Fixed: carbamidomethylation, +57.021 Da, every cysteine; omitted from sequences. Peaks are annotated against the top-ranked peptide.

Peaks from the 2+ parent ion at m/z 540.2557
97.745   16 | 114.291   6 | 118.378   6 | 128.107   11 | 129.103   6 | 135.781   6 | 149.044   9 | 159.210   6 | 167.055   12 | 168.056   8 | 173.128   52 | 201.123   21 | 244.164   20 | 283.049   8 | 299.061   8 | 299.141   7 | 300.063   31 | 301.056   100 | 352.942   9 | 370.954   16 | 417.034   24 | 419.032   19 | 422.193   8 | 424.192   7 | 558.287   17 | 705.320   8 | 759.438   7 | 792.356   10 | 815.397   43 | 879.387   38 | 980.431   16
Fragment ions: 244.164 [y2] | 558.287 [y5] | 705.320 [y6] | 792.356 [y7] | 879.387 [y8] | 980.431 [y9] | 201.123 [b2] | 129.103 [y1-18] | 173.128 [a2]
Assignment: VTSSM(ox)AENPK
How sure: firm, 99%
Other candidates: none in contention
PTMs: oxidation on M5
Molecular formula: C43H74N12O18S
Error: +0.3 ppm
Matched intensity: 34%
Bond coverage: 6 of 9

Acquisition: Material from Flavobacterium johnsoniae was analysed. Experimental condition: strain: CJ1827 (streptomycin-resistant derivative of ATCC 17061); material: cell lysate; medium: Casitone Yeast Extract (CYE); extract: anti-GFP co-immunoprecipitation after DSSO cross-linking. Digestion enzyme: trypsin. Spectra from Q Exactive Plus. Processing: isotope clusters collapsed and converted to charge 1; other peaks left as measured.